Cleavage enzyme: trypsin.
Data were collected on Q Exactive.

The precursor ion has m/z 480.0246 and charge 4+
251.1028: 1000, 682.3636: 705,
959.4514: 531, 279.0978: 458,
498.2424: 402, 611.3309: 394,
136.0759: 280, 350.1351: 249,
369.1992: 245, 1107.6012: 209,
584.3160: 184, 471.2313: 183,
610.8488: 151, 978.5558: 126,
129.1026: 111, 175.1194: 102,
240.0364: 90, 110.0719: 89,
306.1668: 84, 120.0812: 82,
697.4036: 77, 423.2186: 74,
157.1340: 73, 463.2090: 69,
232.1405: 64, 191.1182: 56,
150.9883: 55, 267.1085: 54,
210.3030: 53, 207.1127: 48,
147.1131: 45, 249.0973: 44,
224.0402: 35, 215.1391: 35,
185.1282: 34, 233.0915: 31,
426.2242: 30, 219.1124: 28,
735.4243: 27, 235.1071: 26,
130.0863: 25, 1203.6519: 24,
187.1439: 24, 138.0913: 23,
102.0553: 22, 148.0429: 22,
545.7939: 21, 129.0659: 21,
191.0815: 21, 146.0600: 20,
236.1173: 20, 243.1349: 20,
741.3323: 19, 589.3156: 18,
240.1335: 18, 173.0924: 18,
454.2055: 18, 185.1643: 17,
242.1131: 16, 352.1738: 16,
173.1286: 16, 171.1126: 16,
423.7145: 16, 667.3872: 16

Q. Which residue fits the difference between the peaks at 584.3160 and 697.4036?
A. The separation is 113.0876, consistent with leucine or isoleucine (L/I) at residue mass 113.0841.

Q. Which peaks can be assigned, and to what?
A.
m/z 175.1194: y1 +R
m/z 426.2242: y3 +HN
m/z 735.4243: y6 +PVL
m/z 978.5558: y8 +SR
m/z 1107.6012: y9 +E
m/z 610.8488: y10^2+ +I
m/z 667.3872: y11^2+ +L
m/z 471.2313: b4
m/z 236.1173: b4^2+
m/z 584.3160: b5 +L
m/z 697.4036: b6 +L
m/z 545.7939: y9-NH3^2+
m/z 1203.6519: y10-NH3
m/z 454.2055: b4-NH3
m/z 102.0553: immonium E
m/z 110.0719: immonium H

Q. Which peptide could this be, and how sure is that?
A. QRADLLIESRPVLHNR (0.99)

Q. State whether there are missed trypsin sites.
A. The chain stayed uncut after R2, which makes 1.

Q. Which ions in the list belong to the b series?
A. b4, b5 and b6.

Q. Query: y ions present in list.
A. y1, y3, y6, y8, y9, y10 and y11.